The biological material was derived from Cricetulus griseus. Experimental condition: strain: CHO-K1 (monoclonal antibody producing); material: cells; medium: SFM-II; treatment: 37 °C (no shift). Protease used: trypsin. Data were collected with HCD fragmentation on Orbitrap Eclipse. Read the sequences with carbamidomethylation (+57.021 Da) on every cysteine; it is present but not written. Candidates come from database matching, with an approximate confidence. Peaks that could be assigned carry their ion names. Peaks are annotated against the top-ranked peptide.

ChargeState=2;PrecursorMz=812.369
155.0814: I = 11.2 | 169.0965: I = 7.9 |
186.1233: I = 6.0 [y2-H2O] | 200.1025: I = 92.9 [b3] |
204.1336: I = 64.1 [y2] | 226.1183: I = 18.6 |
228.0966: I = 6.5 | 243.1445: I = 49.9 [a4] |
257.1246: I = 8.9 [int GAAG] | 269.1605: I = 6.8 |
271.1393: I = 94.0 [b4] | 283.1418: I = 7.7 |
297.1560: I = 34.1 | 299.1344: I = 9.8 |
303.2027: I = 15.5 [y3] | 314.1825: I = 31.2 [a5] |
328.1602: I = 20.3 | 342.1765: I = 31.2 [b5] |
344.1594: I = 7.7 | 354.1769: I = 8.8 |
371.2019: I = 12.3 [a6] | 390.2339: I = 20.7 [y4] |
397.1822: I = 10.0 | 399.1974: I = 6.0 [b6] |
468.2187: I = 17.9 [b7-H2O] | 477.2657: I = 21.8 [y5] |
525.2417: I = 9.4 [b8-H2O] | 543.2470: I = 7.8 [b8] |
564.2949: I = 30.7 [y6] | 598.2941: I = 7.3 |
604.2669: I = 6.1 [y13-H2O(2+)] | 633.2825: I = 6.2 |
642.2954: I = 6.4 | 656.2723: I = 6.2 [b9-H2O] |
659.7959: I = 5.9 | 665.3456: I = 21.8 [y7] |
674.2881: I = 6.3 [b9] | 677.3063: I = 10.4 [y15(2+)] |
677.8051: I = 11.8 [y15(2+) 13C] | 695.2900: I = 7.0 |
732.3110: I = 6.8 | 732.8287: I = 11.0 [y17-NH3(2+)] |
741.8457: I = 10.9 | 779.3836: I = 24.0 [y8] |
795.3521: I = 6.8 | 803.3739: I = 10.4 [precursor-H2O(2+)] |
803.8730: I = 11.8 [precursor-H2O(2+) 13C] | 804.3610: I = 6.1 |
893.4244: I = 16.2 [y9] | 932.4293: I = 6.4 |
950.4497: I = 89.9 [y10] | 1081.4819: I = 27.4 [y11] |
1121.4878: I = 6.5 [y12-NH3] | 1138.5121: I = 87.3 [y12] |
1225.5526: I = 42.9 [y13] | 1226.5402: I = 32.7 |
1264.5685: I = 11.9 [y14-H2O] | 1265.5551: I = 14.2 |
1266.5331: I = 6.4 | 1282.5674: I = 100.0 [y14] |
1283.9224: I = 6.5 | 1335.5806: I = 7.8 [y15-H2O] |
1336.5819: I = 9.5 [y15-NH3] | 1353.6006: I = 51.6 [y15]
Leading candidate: AAGAAGSGMGNNTSSSVGK
Confidence: 99%
Modifications: none | Molecular formula: C62H106N22O27S | Monoisotopic mass: 1622.7318 Da | Protein's organism: Cricetulus griseus | Termini: one end was not made by the enzyme